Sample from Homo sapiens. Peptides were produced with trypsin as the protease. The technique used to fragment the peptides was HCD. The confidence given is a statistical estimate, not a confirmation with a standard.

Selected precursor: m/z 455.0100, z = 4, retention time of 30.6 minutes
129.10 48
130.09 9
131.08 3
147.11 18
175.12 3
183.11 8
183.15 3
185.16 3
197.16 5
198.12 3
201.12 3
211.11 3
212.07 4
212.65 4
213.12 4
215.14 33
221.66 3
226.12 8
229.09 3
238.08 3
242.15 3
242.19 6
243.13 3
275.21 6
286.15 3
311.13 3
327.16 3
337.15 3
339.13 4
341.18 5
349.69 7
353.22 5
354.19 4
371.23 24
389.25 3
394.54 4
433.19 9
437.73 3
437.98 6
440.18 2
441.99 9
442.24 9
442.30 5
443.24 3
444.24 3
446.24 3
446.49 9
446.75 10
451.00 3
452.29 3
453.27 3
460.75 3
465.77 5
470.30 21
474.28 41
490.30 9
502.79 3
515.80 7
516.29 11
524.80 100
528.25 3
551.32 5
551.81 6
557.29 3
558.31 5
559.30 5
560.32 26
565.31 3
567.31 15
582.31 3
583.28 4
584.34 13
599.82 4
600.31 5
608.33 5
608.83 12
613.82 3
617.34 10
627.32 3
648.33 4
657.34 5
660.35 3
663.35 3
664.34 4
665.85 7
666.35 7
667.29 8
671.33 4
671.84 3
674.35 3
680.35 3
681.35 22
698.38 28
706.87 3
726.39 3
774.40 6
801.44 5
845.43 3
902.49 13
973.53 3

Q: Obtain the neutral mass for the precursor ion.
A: From (m/z − 1.00728) × 4 we get 1816.011 Da.

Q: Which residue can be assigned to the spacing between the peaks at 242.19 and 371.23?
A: Difference 129.04, in line with glutamate (E) (residue mass 129.04).

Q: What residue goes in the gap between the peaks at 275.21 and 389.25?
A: The distance between the peaks is 114.04, which fits the residue mass of asparagine (N), 114.04.

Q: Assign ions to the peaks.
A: 147.11 is y1 +K, 275.21 is y2 +K, 389.25 is y3 +N, 490.30 is y4 +T, 474.28 is y8 2+, 524.80 is y9 2+ +T, 560.32 is y10 2+ +A, 617.34 is y11 2+ +N, 674.35 is y12 2+ +N, 242.19 is b2 +KI, 371.23 is b3 +E, 470.30 is b4 +V, 584.34 is b5 +N, 698.38 is b6 +N, 349.69 is b6 2+, 129.10 is y1-H2O, 130.09 is y1-NH3, 515.80 is y9-H2O 2+, 516.29 is y9-NH3 2+, 551.32 is y10-H2O 2+, 608.33 is y11-H2O 2+, 608.83 is y11-NH3 2+, 665.85 is y12-NH3 2+, 353.22 is b3-H2O, 452.29 is b4-H2O, 453.27 is b4-NH3, 567.31 is b5-NH3, 681.35 is b6-NH3, 341.18 is b6-NH3 2+, 442.30 is a4, 215.14 is int. IE-CO, 229.09 is int. NN, 243.13 is int. IE, 666.35 is y12-NH3 2+ iso1

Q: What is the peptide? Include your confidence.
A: KIEVNNATARVMTNKK - very strong

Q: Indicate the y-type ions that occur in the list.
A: y1, y2, y3, y4, y8, y9, y10, y11 and y12.

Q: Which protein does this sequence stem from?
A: RNA binding protein fox-1 homolog 1 (RBFOX1, Q9NWB1), residues 185 to 200; the same sequence is also encoded elsewhere (other genes: 2).

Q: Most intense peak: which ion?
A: You are looking at y9 2+ at m/z 524.80, which corresponds to the last 9 residues (TARVMTNKK), charge 2+.